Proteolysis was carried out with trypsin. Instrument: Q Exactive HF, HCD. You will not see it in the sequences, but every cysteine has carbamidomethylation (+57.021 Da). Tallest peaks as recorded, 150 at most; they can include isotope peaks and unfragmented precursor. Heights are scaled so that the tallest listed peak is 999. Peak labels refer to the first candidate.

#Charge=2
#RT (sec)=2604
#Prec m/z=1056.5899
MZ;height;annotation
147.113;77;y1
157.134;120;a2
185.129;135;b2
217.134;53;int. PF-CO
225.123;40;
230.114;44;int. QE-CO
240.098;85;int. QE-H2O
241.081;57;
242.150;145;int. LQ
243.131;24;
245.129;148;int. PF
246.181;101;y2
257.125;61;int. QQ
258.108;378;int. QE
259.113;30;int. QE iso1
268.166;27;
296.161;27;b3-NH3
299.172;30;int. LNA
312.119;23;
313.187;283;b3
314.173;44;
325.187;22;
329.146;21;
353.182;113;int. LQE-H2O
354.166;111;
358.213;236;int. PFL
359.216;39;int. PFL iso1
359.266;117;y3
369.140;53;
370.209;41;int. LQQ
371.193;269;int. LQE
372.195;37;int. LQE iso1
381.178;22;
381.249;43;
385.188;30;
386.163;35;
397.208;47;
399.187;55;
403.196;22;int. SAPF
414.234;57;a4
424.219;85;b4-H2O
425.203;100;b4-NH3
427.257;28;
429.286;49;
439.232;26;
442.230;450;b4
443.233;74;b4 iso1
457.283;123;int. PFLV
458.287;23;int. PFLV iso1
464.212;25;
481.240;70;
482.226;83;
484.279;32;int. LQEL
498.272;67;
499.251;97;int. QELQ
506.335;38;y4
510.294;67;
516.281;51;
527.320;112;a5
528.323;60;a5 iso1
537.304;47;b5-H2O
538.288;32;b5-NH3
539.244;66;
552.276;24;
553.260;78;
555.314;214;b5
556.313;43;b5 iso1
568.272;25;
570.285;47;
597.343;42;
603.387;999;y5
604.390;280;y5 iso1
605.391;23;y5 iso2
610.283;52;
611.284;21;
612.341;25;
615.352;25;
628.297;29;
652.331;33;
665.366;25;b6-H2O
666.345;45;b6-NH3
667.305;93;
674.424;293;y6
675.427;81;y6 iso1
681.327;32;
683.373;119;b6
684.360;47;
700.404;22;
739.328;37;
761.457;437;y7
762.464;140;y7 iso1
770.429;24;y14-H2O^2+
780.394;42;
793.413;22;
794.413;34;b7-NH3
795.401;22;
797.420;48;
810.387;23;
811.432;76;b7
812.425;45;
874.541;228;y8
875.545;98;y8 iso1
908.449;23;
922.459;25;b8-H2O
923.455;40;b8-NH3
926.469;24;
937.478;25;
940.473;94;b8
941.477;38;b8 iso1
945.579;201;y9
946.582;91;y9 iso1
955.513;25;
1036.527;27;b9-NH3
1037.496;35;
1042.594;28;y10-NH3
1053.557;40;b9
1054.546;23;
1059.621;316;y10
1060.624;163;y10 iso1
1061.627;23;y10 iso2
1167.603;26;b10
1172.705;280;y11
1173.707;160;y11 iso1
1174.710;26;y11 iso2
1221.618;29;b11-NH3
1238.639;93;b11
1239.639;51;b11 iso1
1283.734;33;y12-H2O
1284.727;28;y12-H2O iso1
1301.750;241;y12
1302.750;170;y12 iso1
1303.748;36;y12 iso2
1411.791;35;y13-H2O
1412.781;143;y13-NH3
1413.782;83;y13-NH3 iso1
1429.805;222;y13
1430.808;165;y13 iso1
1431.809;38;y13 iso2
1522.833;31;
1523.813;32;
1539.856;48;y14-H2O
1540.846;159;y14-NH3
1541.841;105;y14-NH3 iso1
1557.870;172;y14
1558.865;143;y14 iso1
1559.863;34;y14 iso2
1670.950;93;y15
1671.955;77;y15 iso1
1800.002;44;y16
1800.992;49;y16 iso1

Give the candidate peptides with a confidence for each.
ALQELQQELNALSAPFLVK
Probability correct: 0.99
Other contenders: none found

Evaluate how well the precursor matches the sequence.
+1.2 ppm, based on a calculated m/z of 1056.5886.

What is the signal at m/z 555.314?
The signal at m/z 555.314 corresponds to b5, namely the first 5 residues (ALQEL), charge 1+.

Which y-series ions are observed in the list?
y1, y2, y3, y4, y5, y6, y7, y8, y9, y10, y11, y12, y13, y14, y15 and y16.